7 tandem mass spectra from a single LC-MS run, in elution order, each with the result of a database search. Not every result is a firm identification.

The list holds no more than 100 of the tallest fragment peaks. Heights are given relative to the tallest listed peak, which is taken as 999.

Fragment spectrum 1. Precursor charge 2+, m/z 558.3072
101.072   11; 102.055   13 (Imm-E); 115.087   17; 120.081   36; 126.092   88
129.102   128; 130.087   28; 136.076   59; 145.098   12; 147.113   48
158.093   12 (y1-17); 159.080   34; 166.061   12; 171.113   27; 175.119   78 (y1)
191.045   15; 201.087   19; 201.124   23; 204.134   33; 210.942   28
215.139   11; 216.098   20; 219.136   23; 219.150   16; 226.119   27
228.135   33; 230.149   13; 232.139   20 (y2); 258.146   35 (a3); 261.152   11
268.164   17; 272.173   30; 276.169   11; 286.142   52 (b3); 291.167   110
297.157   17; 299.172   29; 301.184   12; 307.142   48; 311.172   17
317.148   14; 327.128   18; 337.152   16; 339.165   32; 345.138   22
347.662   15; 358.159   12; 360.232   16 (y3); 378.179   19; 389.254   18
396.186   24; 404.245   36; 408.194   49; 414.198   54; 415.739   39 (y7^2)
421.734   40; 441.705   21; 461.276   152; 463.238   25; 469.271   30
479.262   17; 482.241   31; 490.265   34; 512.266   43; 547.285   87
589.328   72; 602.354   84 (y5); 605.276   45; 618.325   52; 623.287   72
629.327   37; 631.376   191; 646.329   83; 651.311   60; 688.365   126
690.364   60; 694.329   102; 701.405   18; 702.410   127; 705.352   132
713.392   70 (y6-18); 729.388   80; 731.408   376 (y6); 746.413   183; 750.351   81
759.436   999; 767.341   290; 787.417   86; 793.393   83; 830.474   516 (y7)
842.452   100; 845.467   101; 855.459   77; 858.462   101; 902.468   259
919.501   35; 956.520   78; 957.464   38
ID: DAVVEELKGR [0.95]
Elemental formula: C47H82N14O17

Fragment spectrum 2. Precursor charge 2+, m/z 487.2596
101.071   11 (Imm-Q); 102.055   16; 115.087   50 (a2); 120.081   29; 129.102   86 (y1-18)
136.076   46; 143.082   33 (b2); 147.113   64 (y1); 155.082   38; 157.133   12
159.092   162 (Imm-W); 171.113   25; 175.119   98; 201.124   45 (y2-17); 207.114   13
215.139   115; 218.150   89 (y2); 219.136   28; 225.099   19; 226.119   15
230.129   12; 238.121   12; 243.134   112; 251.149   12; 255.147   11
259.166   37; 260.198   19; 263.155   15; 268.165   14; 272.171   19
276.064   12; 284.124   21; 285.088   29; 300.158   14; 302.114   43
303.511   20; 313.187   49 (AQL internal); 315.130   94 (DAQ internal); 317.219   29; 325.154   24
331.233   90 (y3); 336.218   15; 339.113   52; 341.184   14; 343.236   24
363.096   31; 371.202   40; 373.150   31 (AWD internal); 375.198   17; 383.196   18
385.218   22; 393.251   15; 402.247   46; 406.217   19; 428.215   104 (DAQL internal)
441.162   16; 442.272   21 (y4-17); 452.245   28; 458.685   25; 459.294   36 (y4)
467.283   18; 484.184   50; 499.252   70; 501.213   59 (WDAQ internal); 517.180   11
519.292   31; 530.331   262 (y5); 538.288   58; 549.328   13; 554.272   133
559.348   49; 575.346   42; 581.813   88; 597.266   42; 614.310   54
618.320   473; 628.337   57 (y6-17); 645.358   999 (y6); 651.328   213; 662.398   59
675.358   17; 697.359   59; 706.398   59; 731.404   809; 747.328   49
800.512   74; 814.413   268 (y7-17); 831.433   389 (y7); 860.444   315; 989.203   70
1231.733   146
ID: AAWDAQLAK [0.99]
Elemental formula: C44H68N12O13

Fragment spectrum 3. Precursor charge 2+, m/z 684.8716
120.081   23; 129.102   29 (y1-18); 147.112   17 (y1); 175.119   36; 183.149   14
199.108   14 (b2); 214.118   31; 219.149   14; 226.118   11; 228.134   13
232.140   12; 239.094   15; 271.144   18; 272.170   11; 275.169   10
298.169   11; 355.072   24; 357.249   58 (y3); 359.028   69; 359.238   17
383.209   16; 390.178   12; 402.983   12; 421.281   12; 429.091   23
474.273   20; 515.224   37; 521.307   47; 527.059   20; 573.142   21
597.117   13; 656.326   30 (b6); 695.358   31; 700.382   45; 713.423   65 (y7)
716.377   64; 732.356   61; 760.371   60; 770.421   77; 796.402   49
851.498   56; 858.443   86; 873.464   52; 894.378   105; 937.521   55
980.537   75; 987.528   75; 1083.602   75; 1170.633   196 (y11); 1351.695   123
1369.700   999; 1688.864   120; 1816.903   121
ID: TPTDQIGDLAPLK [0.90]
Elemental formula: C60H101N15O21

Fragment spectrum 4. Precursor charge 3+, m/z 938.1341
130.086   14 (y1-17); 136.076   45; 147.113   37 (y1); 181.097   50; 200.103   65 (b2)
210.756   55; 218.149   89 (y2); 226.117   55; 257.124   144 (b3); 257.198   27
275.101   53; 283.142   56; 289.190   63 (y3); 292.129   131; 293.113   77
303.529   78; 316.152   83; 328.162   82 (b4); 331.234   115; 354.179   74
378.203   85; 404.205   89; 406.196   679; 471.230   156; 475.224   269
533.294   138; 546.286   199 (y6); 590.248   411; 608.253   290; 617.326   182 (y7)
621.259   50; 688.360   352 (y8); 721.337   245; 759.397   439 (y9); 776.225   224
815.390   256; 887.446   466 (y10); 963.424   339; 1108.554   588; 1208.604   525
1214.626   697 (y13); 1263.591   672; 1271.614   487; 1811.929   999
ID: AQGAATAATEQAKDAAAAAQQQAAAAADAAK [0.90]
Elemental formula: C114H190N38O45

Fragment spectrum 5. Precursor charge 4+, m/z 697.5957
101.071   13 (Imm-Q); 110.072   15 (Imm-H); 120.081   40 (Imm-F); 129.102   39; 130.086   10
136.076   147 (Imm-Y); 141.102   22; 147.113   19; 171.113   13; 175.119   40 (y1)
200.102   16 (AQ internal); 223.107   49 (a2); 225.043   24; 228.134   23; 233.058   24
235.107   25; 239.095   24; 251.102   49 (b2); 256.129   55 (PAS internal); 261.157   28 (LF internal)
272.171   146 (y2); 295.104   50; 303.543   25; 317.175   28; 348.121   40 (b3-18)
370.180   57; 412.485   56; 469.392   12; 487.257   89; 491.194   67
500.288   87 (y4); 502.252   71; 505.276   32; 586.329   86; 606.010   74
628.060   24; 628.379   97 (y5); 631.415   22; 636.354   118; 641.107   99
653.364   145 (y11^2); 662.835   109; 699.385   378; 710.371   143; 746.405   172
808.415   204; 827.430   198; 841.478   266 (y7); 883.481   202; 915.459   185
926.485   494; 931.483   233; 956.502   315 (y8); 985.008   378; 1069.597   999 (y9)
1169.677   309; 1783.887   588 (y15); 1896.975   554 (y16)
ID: YSDPASAQALFDSEHVIDNVKVEPR [0.90]
Elemental formula: C122H187N33O42

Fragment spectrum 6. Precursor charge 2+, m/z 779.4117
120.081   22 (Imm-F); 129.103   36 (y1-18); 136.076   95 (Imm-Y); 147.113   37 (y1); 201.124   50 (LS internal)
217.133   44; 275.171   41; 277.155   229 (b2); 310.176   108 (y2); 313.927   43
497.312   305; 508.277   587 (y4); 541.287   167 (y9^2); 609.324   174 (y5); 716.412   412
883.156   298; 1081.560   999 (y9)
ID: LYLSPFDLTPTYK [0.99]
Elemental formula: C76H112N14O21

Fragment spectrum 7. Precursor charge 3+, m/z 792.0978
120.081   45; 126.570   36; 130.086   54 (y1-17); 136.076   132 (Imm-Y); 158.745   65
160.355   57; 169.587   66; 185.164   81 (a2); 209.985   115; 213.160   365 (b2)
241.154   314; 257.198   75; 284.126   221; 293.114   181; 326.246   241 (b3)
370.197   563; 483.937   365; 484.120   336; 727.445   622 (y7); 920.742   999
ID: VIIVPGYGMAVANAQYPVAELAK [0.60]

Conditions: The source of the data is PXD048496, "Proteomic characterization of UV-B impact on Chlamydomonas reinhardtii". The sample originates from Chlamydomonas reinhardtii. Sample details: material: cells, membrane-enriched pellet; treatment: control (UV-B blocked); time: 16 h; medium: High Salt Medium. The protease used was trypsin. Data were collected on Q Exactive HF.